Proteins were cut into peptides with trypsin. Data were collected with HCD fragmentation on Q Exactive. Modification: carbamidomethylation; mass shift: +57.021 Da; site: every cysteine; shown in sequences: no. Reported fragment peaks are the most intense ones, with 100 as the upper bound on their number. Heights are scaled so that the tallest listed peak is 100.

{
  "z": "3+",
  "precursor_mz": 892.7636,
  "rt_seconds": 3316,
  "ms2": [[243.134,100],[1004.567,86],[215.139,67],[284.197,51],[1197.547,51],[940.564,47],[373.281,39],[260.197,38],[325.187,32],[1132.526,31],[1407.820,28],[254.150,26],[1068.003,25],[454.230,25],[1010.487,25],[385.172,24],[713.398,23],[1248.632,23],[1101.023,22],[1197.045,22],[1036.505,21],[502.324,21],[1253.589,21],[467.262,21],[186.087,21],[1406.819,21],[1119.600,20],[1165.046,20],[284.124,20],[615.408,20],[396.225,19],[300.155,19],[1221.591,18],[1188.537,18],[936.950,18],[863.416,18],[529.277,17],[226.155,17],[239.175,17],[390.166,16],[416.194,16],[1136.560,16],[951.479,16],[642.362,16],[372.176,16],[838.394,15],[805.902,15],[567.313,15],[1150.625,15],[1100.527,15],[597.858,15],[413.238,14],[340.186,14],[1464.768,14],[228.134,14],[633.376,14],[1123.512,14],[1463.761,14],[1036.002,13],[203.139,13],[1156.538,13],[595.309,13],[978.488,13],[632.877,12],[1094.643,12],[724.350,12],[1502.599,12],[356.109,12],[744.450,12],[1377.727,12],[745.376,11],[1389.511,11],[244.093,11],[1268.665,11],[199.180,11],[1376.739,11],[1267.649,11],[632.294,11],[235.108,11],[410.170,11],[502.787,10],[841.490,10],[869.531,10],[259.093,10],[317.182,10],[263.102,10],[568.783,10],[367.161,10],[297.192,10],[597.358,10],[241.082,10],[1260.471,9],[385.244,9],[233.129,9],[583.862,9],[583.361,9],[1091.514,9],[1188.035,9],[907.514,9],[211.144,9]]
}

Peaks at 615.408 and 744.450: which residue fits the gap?
Here the gap is 129.042, a match for glutamate (E) with its residue mass of 129.043.

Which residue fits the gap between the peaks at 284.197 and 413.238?
The spacing of 129.041 matches glutamate (E), whose residue mass is 129.043.

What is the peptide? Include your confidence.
{"GILEEN(deam)FFDM(ox)SKEDPYELELLK": 0.99}

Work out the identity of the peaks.
260.197 -> y2 | 284.197 -> b3 | 372.176 -> internal-LEE | 373.281 -> y3 | 385.244 -> a4 | 390.166 -> internal-PYE | 410.170 -> internal-N(deam)FF | 413.238 -> b4 | 502.324 -> y4 | 502.787 -> y8^2+ | 615.408 -> y5 | 632.294 -> internal-PYELE | 744.450 -> y6 | 745.376 -> internal-PYELEL | 805.902 -> y13^2+ | 863.416 -> y14^2+ | 907.514 -> y7 | 936.950 -> y15^2+ | 978.488 -> y16-CH4SO^2+ | 1004.567 -> y8 | 1010.487 -> y16^2+ | 1036.002 -> y17-CH4SO^2+ | 1036.505 -> y17-CH4SO^2+ 13C | 1068.003 -> y17^2+ | 1100.527 -> y18-CH4SO^2+ | 1101.023 -> y18-CH4SO^2+ 13C | 1119.600 -> y9 | 1123.512 -> y18-H2O^2+ | 1132.526 -> y18^2+ | 1165.046 -> y19-CH4SO^2+ | 1188.035 -> y19-H2O^2+ | 1188.537 -> y19-NH3^2+ | 1197.045 -> y19^2+ | 1197.547 -> y19^2+ 13C | 1221.591 -> y20-CH4SO^2+ | 1248.632 -> y10 | 1253.589 -> y20^2+ | 1376.739 -> y11 | 1463.761 -> y12 | 1464.768 -> y12 13C

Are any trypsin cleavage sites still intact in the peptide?
No cut occurred after K12, so the count is 1.

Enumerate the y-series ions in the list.
y2, y3, y4, y5, y6, y7, y8, y9, y10, y11, y12, y13, y14, y15, y16, y17, y18, y19 and y20.